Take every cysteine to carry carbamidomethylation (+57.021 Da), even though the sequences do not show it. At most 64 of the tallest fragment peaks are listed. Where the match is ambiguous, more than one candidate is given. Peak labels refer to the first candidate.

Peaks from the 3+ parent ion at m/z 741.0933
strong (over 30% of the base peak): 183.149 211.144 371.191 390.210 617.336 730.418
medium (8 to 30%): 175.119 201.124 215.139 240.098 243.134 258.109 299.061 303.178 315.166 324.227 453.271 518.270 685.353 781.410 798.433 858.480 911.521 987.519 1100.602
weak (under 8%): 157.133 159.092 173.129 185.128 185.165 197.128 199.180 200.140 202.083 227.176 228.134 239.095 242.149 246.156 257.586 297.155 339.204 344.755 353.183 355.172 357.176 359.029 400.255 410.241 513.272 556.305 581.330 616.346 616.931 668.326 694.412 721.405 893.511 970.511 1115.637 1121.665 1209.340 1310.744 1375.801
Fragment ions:
175.119  y1 +R
246.156  y2 +A
303.178  y3 +G
390.210  y4 +S
518.270  y5 +Q
617.336  y6 +V
730.418  y7 +I
858.480  y8 +Q
987.519  y9 +E
1100.602  y10 +L
1310.744  y12 +PL
201.124  b2 +IS
315.166  b3 +N
556.305  b5 +IQ
685.353  b6 +E
798.433  b7 +I
911.521  b8 +L
1121.665  b10 +PL
297.155  b3-H2O
410.241  b4-H2O
668.326  b6-NH3
781.410  b7-NH3
893.511  b8-H2O
173.129  a2
183.149  internal LP-CO
199.180  internal IL-CO
200.140  internal NI-CO
202.083  internal SN
211.144  internal LP
215.139  internal EI-CO
227.176  internal IL
228.134  internal NI
240.098  internal QE-H2O
242.149  internal IQ
243.134  internal EI
258.109  internal QE
324.227  internal ILP
353.183  internal IQE-H2O
371.191  internal IQE
453.271  internal EILP
581.330  internal PLLEQ
694.412  internal PLLEQI
Assignment: ISNIQEILPLLEQIVQSGAR
Certainty: high
Elemental formula: C98H169N27O31; Monoisotopic mass: 2220.2478 Da; Precursor error: +4.6 ppm; Share of listed intensity explained: 86%; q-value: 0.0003; Protein match: Chaperonin GroEL (groL, A0A173UY06); Protein positions: 225-244; Precursor neutral mass: 2220.258 Da

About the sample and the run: Digested with trypsin. Recorded with HCD fragmentation (instrument: Q Exactive).